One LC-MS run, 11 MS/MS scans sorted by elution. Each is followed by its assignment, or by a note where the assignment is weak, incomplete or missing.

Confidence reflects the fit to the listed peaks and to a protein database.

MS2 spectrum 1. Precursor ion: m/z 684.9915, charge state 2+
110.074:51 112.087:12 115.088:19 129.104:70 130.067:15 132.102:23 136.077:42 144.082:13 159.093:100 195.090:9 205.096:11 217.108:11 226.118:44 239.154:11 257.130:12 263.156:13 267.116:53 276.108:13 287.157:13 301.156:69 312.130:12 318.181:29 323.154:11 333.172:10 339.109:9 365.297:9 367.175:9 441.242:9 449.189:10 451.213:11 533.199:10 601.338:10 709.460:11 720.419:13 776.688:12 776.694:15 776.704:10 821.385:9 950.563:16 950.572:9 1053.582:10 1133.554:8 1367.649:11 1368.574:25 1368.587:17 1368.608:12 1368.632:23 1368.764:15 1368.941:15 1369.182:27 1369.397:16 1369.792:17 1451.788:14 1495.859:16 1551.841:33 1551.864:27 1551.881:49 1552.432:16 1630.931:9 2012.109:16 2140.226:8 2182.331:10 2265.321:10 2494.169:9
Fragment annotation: none made
Suggested sequence: unassigned

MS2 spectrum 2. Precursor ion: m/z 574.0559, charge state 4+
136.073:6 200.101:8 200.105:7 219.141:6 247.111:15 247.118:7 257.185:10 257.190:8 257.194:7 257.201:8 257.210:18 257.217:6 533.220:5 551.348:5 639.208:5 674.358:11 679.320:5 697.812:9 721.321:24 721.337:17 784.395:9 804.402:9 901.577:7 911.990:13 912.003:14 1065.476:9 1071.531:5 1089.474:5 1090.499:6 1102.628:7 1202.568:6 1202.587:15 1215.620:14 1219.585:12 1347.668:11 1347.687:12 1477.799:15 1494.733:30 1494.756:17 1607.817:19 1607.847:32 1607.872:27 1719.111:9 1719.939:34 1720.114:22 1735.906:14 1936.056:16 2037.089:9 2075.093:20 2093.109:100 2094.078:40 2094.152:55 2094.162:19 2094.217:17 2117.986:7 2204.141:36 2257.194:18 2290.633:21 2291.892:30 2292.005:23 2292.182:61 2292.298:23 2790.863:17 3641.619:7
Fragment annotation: 2094.078 (y20), 2204.141 (y21-18), 1607.847 (y15), 1494.756 (y14), 721.337 (y7), 1936.056 (y18), 247.111 (y2), 1735.906 (y16), 911.990 (y17^2), 1219.585 (y12), 1347.687 (y13), 674.358 (y13^2), 804.402 (y15^2), 2037.089 (y19), 200.101 (b2), 1202.568 (y12-17), 1089.474 (y11-17)
Suggested sequence: AQGTLSKIFKLGGRDSRSGSPM
Probability: 99%
Mods: none; Calculated mass: 2292.2008 Da; Error: -2.8 ppm; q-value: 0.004

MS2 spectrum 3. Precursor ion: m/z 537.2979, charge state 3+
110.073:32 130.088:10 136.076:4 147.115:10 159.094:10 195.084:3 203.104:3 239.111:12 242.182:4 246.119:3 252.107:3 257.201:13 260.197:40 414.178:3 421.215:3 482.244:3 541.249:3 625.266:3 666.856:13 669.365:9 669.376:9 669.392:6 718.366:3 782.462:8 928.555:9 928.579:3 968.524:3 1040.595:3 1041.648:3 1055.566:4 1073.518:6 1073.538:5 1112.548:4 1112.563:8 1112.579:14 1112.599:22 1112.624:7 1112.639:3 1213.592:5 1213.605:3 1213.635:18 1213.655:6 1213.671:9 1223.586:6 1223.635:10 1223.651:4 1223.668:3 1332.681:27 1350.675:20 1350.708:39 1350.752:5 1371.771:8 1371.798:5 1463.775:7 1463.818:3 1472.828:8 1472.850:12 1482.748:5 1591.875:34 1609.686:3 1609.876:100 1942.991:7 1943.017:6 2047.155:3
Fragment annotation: 1609.876 (precursor), 260.197 (y2), 110.073 (imm. H), 1332.681 (b12-18), 1350.675 (b12), 666.856 (b12-18^2), 239.111 (b2), 130.088 (y1-17), 159.094 (imm. W), 147.115 (y1), 928.555 (y8), 1472.828 (y13), 1371.771 (y12), 1463.775 (b13), 242.182 (y2-18), 1041.648 (y9)
Suggested sequence: HTGSWIGLRNLDLK
Probability: 80%
Could also be: anything else (20%)

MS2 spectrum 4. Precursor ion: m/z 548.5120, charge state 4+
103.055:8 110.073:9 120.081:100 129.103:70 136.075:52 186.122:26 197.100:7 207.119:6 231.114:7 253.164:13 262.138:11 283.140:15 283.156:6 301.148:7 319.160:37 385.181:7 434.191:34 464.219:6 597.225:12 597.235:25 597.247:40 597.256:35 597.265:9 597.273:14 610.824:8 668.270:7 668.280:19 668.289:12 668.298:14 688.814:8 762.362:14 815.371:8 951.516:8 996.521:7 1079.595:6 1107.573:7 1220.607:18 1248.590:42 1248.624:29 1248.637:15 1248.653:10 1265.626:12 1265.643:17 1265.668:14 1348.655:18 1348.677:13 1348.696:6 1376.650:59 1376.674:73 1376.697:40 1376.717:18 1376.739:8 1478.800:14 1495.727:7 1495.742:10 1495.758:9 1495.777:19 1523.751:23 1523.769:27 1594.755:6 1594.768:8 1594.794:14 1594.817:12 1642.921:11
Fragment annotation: 120.081 (imm. F), 1376.674 (b12), 136.075 (imm. Y), 597.247 (y5), 319.160 (y3), 434.191 (y4), 1248.624 (b11), 1523.751 (b13), 1220.607 (a11), 762.362 (b13^2), 1348.677 (a12), 668.289 (y6), 262.138 (y2), 1495.742 (a13), 1594.768 (b14), 688.814 (b12^2), 815.371 (y7), 301.148 (y3-18), 464.219 (internal-YDGK)
Suggested sequence: GPDGRFLRGYEQFAYDGKD
Probability: 90%
Mods: none; Calculated mass: 2190.0130 Da; Error: +2.7 ppm; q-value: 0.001

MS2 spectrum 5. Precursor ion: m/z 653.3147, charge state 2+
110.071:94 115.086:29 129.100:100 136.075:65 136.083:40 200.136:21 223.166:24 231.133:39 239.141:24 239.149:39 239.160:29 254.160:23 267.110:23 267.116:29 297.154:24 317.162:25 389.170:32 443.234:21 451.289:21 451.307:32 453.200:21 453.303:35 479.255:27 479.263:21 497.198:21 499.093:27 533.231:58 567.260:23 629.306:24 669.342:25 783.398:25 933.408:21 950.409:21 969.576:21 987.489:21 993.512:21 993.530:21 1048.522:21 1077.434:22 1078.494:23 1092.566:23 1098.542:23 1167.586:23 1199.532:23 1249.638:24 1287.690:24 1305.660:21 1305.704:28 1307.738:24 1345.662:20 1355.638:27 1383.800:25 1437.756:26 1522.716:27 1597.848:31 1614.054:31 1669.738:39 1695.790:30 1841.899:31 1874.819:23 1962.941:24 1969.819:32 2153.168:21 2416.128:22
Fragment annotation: none made
Suggested sequence: not identified

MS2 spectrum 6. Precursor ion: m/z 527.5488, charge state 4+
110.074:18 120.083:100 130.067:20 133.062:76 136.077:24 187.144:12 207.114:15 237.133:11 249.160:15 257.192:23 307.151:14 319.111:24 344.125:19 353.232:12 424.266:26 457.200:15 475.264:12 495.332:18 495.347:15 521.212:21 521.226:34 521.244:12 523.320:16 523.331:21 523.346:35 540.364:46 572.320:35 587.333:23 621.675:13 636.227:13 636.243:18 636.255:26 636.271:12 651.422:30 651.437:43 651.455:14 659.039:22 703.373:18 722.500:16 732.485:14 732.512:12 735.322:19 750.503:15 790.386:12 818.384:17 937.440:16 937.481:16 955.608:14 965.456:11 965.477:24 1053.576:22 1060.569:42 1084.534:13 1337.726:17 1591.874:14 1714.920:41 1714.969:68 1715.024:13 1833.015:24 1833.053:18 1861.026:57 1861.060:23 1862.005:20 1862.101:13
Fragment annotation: 120.083 (imm. F), 133.062 (y1), 1714.969 (b15), 651.437 (b6), 572.320 (b15^3), 424.266 (b4), 659.039 (b17^3), 523.331 (b5), 1862.005 (b16), 495.332 (internal-PVAVK), 722.500 (a7), 495.347 (a5), 750.503 (b7), 732.485 (b7-18), 353.232 (b3), 237.133 (b2-17)
Suggested sequence: RPVAVKVFSFANRQNFIN
Probability: 90%
Mods: none; Calculated mass: 2106.1487 Da; Error: +8.3 ppm; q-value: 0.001

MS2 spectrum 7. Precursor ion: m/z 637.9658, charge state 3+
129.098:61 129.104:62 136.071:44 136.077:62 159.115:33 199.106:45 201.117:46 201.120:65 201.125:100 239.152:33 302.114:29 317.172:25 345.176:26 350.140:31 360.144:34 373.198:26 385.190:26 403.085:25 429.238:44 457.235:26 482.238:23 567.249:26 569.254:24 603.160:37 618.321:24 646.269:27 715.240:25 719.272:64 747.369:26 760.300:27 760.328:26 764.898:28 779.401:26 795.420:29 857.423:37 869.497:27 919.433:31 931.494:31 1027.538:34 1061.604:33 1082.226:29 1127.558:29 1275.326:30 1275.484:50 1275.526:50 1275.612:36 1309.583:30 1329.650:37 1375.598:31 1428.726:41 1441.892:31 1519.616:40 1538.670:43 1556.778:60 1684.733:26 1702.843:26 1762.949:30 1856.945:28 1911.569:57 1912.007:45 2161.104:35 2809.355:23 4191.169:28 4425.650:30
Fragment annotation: none made
Suggested sequence: none found

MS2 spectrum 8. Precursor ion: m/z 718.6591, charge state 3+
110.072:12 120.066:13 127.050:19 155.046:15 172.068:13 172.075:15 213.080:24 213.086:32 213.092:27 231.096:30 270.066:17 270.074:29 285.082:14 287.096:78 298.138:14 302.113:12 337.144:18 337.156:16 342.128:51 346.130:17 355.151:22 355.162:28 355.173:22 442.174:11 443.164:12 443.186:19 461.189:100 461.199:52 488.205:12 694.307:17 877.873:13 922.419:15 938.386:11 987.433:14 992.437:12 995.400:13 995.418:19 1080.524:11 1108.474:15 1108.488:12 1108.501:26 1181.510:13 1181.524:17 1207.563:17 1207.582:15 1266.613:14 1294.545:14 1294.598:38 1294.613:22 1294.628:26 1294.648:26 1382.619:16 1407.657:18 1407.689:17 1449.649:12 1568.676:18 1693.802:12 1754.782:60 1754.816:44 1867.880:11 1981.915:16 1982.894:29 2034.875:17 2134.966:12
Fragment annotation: 461.189 (y4), 287.096 (b3), 1754.782 (y15), 342.128 (internal-PDE), 231.096 (y2-18), 270.074 (b3-17), 1982.894 (y17), 443.186 (y4-18), 1568.676 (y13), 2034.875 (b18), 346.130 (y3-18), 1382.619 (y12), 155.046 (b2-17), 172.075 (b2), 877.873 (y15^2), 120.066 (y1), 1693.802 (b15), 110.072 (imm. H), 1867.880 (y16)
Suggested sequence: GNDLSVWDYAHQHGIPDET
Probability: 90%
Mods: none; Calculated mass: 2152.9450 Da; Error: +4.9 ppm; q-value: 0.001

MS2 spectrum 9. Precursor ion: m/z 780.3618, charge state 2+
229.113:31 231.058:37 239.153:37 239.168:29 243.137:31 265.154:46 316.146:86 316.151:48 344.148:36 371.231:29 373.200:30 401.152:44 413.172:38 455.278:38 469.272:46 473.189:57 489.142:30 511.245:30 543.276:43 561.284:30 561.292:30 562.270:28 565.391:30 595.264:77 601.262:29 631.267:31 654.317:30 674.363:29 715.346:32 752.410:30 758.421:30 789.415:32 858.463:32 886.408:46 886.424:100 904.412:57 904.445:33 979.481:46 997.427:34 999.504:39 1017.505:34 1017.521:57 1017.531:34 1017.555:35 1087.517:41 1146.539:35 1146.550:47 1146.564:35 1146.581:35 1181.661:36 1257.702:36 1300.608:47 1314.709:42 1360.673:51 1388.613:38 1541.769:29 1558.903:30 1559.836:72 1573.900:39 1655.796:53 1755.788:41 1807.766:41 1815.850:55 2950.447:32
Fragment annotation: none made
Suggested sequence: unidentified
Some peaks fit a peptide that may have been co-isolated: LSDVELDDLGKDEL, 2+, precursor 780.89. Ions: 316.151 (b3), 561.284 (y5), 674.363 (y6), 1017.505 (y9), 1146.550 (y10)

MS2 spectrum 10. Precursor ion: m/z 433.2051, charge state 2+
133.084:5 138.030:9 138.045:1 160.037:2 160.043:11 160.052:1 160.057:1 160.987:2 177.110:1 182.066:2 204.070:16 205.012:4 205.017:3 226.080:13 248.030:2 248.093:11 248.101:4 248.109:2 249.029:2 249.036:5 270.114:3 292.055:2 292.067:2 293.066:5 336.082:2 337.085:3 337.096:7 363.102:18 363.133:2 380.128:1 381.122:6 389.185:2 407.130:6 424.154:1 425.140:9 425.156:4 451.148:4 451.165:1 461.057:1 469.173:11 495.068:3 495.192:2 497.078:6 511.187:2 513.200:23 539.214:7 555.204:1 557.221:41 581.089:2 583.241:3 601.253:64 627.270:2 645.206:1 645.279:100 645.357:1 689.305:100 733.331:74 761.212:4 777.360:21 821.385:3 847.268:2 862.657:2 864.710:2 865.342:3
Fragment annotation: none made
Suggested sequence: unassigned

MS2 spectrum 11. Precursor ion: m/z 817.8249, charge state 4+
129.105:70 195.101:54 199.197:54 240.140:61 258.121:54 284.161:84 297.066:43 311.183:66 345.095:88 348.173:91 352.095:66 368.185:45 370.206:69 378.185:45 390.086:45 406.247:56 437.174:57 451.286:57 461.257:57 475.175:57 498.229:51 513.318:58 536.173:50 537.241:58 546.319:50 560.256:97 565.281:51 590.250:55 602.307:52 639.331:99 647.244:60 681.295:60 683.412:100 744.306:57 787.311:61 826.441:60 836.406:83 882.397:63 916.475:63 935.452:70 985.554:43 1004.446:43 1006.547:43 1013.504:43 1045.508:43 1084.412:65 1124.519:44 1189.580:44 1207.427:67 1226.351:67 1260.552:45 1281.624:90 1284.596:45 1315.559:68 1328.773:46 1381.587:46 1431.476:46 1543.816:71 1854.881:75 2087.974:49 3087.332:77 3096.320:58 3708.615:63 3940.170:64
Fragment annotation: none made
Suggested sequence: none found

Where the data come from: Taxonomy: Homo sapiens. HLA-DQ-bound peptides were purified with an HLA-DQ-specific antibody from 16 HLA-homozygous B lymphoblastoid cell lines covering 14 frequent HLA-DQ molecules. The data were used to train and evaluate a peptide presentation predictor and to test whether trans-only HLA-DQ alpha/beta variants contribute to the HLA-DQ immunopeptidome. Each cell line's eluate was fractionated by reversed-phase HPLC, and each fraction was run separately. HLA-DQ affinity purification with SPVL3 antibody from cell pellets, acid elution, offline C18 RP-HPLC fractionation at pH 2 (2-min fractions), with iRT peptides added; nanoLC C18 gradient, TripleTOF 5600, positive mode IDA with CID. Sample details: run type: fraction series; strain: IHW09100; material: HLA-homozygous B lymphoblastoid cells; medium: RPMI with 15% fetal bovine serum and sodium pyruvate; extract: HLA-DQ-bound peptides (SPVL3 antibody affinity eluate); fraction: RP-HPLC fraction 22. No protease was added before measurement. Analysis was carried out on TripleTOF 5600.